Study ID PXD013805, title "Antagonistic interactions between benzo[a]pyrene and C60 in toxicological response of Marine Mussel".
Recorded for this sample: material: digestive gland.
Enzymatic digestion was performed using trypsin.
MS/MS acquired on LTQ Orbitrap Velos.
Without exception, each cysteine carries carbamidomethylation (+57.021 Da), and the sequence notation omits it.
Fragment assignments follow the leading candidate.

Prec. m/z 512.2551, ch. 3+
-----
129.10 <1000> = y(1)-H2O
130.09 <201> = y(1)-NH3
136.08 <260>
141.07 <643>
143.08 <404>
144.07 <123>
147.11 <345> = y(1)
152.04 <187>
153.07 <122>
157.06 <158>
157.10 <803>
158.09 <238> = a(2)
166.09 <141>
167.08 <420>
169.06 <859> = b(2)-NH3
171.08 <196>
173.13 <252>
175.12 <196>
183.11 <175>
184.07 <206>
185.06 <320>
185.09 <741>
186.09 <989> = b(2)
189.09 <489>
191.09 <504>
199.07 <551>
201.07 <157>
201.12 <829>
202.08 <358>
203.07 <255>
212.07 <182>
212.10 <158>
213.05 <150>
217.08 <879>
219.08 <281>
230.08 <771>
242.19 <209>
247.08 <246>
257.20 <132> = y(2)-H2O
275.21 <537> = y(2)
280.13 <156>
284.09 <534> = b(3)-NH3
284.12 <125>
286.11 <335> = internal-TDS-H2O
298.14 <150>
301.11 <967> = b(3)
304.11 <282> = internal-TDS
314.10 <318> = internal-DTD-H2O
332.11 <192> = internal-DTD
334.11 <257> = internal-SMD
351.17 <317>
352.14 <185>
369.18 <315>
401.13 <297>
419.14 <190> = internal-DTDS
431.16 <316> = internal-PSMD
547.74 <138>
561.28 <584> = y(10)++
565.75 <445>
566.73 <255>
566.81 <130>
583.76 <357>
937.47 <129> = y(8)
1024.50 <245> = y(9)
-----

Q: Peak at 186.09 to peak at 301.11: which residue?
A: The spacing of 115.02 matches aspartate (D), whose residue mass is 115.03.

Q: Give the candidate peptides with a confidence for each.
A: ANDLPSMDTDSLKK
Confidence: 99%

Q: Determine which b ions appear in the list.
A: b2 and b3.